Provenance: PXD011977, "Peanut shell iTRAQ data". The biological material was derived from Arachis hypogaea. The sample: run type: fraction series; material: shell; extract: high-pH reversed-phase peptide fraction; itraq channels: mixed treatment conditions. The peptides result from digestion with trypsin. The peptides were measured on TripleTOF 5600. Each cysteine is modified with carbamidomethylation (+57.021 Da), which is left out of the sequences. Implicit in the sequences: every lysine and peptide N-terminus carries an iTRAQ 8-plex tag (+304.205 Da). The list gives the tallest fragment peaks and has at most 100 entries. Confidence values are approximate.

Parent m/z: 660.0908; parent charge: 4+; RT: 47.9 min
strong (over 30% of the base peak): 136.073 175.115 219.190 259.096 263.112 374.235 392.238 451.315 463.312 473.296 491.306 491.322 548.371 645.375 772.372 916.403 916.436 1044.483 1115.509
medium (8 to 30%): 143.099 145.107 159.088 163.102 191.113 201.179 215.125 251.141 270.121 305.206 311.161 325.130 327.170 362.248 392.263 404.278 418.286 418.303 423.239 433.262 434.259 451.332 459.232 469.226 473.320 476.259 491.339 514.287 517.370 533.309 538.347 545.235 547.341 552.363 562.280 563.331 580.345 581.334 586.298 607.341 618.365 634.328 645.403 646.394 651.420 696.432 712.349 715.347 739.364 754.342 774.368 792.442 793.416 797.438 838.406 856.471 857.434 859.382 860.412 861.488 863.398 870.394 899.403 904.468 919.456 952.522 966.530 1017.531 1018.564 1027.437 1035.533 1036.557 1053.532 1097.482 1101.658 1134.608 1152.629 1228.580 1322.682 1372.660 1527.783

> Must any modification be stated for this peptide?
None.

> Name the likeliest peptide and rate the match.
SVPGFSSSVISGLAQGSGEYFTR - almost certain, 99%

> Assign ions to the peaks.
immonium Y (136.073), b1 (392.238), y3 (423.239), a2 (463.312), b2-H2O (473.296), b2 (491.306), y22++++ (562.280), y4 (586.298), b4 (645.375), y5 (715.347), y6-H2O (754.342), y6 (772.372), b5 (792.442), y7 (859.382), b6-H2O (861.488), y8-NH3 (899.403), y8 (916.403), b7 (966.530), y9-NH3 (1027.437), b8-H2O (1035.533), y9 (1044.483), b8 (1053.532), y10-H2O (1097.482), y10 (1115.509), b9-H2O (1134.608), b9 (1152.629), y11 (1228.580), y13 (1372.660)